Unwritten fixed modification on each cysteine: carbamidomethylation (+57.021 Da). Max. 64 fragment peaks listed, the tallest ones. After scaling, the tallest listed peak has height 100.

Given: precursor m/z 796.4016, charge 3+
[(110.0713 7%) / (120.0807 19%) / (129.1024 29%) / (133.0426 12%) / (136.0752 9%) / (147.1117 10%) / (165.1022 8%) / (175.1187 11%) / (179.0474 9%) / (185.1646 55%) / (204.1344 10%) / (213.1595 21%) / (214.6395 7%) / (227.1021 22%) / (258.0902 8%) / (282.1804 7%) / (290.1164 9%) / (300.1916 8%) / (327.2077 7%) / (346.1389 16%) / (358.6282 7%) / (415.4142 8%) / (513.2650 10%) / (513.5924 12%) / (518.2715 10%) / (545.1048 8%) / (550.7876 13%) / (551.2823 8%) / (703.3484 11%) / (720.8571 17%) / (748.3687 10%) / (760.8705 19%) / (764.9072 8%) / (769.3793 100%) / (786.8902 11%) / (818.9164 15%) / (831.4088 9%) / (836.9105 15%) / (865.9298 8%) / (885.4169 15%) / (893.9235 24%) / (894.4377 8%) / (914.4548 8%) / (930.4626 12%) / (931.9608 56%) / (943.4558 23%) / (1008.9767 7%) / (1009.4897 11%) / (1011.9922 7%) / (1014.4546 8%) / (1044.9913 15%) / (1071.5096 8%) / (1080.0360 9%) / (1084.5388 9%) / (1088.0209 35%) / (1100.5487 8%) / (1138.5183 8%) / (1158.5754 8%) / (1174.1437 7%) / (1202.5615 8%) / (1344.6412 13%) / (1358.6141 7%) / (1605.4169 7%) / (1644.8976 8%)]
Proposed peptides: {"VISAMVNSNNDRGVVQGQWQGK": "99%"}
PTMs: none | Formula: C100H163N33O33S | Calculated monoisotopic mass: 2386.1812 Da | Precursor mass error: +0.8 ppm | Share of listed intensity explained: 36% | Measured neutral mass: 2386.183 Da
Peak annotations: 147.1117 -> y1, 204.1344 -> y2, 518.2715 -> y4, 703.3484 -> y6, 831.4088 -> y7, 930.4626 -> y8, 836.9105 -> y15^2, 893.9235 -> y16^2, 943.4558 -> y17^2, 1008.9767 -> y18^2, 1088.0209 -> y20^2, 213.1595 -> b2, 300.1916 -> b3, 129.1024 -> y1-H2O, 885.4169 -> y16-NH3^2, 282.1804 -> b3-H2O, 720.8571 -> b14-NH3^2, 185.1646 -> a2, 290.1164 -> internal SAM

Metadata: Experimental condition: run type: standard. Tandem mass spectra were obtained by HCD. The peptides are synthetic standards.